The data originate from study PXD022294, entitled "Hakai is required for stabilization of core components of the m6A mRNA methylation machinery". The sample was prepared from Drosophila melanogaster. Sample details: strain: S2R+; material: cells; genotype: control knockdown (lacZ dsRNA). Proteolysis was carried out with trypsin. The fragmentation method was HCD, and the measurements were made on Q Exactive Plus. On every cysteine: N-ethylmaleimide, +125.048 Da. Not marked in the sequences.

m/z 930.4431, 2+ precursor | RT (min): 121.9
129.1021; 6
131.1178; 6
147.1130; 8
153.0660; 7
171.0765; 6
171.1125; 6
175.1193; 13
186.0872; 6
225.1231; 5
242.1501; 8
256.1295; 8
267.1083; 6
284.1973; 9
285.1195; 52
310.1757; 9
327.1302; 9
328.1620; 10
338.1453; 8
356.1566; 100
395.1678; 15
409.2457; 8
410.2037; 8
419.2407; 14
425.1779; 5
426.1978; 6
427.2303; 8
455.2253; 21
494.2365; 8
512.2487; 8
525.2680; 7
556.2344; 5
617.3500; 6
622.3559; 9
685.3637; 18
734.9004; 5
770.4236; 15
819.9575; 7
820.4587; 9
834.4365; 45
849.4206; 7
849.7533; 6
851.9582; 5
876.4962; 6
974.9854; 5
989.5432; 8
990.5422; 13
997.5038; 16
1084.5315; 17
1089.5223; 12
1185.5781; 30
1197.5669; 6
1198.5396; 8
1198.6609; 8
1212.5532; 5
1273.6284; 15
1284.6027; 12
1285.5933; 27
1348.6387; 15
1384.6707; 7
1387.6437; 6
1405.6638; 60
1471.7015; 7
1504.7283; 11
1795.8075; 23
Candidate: [Acetyl]-GANAVGYTSYPDNVVYK
ID confidence: moderate
Other possibilities: none close
Matched peaks:
y1	147.1130
y2	310.1757
y3	409.2457
y5	622.3559
y7	834.4365
y8	997.5038
y9	1084.5315
y10	1185.5781
y11	1348.6387
y12	1405.6638
y13	1504.7283
b2	171.0765
b3	285.1195
b4	356.1566
b5	455.2253
b6	512.2487
y1-H2O	129.1021
y12-H2O	1387.6437
b2-H2O	153.0660
b3-H2O	267.1083
b4-H2O	338.1453
b6-H2O	494.2365
a4	328.1620
a5	427.2303
internal AV	171.1125
internal AN	186.0872
internal PDN	327.1302
internal PDNV	426.1978
internal PDNVV	525.2680